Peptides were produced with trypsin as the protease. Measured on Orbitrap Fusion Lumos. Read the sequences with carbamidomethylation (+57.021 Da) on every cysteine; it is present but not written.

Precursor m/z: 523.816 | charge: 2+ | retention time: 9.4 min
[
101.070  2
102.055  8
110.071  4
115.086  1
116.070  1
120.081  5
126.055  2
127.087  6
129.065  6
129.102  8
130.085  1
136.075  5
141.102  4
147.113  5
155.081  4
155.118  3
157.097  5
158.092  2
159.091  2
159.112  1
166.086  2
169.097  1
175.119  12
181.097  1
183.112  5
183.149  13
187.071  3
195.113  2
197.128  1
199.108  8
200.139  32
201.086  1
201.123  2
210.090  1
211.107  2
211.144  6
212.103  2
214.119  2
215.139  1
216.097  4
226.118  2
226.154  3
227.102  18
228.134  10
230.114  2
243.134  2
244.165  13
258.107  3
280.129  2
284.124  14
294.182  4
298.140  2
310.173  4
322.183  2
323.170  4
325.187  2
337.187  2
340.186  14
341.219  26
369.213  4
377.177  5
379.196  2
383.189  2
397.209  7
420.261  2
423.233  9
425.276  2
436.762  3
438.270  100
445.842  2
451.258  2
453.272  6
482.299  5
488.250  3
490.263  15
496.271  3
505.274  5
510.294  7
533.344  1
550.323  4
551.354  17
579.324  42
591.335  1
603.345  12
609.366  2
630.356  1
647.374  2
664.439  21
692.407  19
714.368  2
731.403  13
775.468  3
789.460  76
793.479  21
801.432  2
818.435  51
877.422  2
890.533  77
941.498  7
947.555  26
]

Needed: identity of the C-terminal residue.
The residue is lysine (K).

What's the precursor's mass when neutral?
1045.617 Da, the result of (m/z minus 1.00728) times 2.

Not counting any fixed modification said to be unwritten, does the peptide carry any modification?
Negative.

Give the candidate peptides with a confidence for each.
  VGPELLPPPK	99%

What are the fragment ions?
438.270 y4, 890.533 y8, 341.219 y3, 947.555 y9, 793.479 y7, 664.439 y6, 551.354 y5, 340.186 internal PEL, 284.124 internal GPE, 244.165 y2, 102.055 imm E, 129.102 a2, 397.209 internal GPEL, 453.272 internal PELL, 157.097 b2, 147.113 y1, 550.323 internal PELLP, 496.271 b5, 436.762 y8-18^2, 226.154 a3, 775.468 y7-18, 383.189 b4, 647.374 internal PELLPP, 420.261 y4-18, 130.085 y1-17

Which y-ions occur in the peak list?
y1, y2, y3, y4, y5, y6, y7, y8 and y9.